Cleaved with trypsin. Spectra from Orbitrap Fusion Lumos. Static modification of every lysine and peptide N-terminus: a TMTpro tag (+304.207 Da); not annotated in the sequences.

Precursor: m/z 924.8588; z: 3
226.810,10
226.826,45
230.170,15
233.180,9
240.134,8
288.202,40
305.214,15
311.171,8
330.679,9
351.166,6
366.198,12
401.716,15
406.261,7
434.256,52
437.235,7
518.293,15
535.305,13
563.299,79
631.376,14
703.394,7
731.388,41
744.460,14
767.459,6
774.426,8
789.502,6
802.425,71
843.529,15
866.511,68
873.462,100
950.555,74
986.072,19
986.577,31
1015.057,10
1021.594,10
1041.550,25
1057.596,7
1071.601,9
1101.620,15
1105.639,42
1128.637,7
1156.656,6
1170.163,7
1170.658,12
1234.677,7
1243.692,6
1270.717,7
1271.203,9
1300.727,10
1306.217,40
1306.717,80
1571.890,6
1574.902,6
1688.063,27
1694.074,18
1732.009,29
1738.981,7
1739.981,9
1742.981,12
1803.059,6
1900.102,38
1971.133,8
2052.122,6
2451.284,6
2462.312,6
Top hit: EEPAAAPAPTKEEVLLTEIR
ID confidence: high, 99%
Elemental formula: C111[13C]14H208N26[15N]4O39 | Theoretical neutral mass: 2771.5566 Da | Intensity explained: 69% | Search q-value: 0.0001 | Neutral mass: 2771.555 Da | Order taken from the database: P3-A4, P9-T10, T17-E18, I19-R20
Fragment ions:
240.134 internal PAA
288.202 y2
305.214 whole tag
311.171 internal PAAA
406.261 a1
434.256 b1
518.293 y4
535.305 a2
563.299 b2
631.376 y5
703.394 a4
731.388 b4
744.460 y6
767.459 y10++
774.426 a5
802.425 b5
843.529 y7
866.511 y12++
873.462 b6
950.555 y14++
986.072 y15++
986.577 y15++ 13C
1015.057 b14++
1021.594 y16++
1041.550 b8
1071.601 b15++
1101.620 y9
1105.639 y18++
1170.163 y19++
1170.658 y19++ 13C
1234.677 b18-NH3++
1732.009 y12
1803.059 y13
1900.102 y14
1971.133 y15